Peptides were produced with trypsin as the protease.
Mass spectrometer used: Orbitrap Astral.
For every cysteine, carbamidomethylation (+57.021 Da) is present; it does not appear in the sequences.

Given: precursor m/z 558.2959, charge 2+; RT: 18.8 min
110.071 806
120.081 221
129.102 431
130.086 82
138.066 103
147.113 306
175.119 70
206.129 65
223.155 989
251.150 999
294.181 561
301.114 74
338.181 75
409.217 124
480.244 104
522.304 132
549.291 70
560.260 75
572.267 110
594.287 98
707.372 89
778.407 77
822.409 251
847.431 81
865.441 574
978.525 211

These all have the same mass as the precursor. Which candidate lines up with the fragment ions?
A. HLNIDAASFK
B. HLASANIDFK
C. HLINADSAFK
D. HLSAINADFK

Best fit: D
Matching b and y ions: 6 for A, 8 for B, 6 for C and 12 for D.

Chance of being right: 99%
Peak annotations: 110.071 is imm H | 120.081 is imm F | 129.102 is y1-H2O | 130.086 is y1-NH3 | 147.113 is y1 | 223.155 is a2 | 251.150 is b2 | 294.181 is y2 | 301.114 is internal NAD | 338.181 is b3 | 409.217 is b4 | 480.244 is y4 | 522.304 is b5 | 549.291 is p-H2O++ | 594.287 is y5 | 778.407 is y7 | 822.409 is b8 | 847.431 is y8-H2O | 865.441 is y8 | 978.525 is y9